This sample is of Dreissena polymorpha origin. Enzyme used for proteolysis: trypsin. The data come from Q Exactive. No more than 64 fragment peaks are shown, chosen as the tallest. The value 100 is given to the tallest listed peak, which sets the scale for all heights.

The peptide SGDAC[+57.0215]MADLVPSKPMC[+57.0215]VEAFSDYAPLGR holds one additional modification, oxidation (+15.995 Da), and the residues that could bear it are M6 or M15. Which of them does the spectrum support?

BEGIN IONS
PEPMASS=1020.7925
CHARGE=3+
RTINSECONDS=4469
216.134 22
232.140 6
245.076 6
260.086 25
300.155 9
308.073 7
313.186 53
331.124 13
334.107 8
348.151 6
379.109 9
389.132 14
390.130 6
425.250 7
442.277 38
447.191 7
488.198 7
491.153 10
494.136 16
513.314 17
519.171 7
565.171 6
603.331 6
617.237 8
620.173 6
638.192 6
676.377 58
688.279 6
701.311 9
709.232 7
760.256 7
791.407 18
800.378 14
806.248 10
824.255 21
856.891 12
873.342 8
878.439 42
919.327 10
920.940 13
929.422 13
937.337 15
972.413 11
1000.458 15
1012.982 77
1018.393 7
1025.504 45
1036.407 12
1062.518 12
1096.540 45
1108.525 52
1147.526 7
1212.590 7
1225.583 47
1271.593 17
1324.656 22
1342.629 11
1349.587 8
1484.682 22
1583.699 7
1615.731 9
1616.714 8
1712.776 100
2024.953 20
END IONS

M6 fits b8 at 824.255, y18^2 at 1012.982 and y15 at 1712.776; the alternative, M15, fails to. It sits on M6: SGDAC[+57.0215]M[+15.9949]ADLVPSKPMC[+57.0215]VEAFSDYAPLGR.

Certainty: confident, 99%
Marked peaks: {"216.13": "internal SK", "232.14": "y2", "260.09": "b3", "300.16": "internal ADL", "308.07": "internal C[+57.0215]M[+15.9949]", "313.19": "internal PSK", "331.12": "b4", "334.11": "internal M[+15.9949]AD", "379.11": "internal AC[+57.0215]M[+15.9949]", "389.13": "internal PMC[+57.0215]", "425.25": "y4-17", "442.28": "y4", "447.19": "internal M[+15.9949]ADL", "488.20": "internal PMC[+57.0215]V", "491.15": "b5", "494.14": "internal DAC[+57.0215]M[+15.9949]", "513.31": "y5", "617.24": "internal PMC[+57.0215]VE", "638.19": "b6", "676.38": "y6", "688.28": "internal PMC[+57.0215]VEA", "701.31": "internal PSKPMC[+57.0215]", "709.23": "b7", "760.26": "b8-64", "791.41": "y7", "806.25": "b8-18", "824.26": "b8", "856.89": "y15^2", "873.34": "b9-64", "878.44": "y8", "919.33": "b9-18", "920.94": "y16^2", "937.34": "b9", "972.41": "b10-64", "1012.98": "y18^2", "1018.39": "b10-18", "1025.50": "y9", "1036.41": "b10", "1062.52": "y19^2", "1096.54": "y10", "1225.58": "y11", "1324.66": "y12", "1484.68": "y13", "1615.73": "y14", "1712.78": "y15", "2024.95": "y18"}
Another precursor seems to contribute: QYDEYAYPMNYPSMLR/2 at m/z 1020.95, with y5 603.33, y9 1108.53, y10 1271.59, y11 1342.63